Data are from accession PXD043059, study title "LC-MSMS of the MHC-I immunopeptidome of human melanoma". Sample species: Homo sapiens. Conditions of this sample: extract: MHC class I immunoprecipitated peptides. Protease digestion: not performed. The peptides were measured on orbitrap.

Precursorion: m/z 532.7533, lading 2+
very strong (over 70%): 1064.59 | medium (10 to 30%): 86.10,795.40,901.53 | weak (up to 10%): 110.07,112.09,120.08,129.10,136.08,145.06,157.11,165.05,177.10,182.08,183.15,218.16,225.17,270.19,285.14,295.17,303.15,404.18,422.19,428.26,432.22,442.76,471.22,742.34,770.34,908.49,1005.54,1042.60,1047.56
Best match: GSGFHFHLY - 99%
Formula: C52H65N13O12
Calculated monoisotopic mass: 1063.4876 Da
Share of listed intensity explained: 23%
What each peak is: 182.08 is y1, 295.17 is y2, 432.22 is y3, 145.06 is b2, 770.34 is b7, 742.34 is a7, 422.19 is HFH internal, 86.10 is immonium L/I, 110.07 is immonium H, 120.08 is immonium F, 136.08 is immonium Y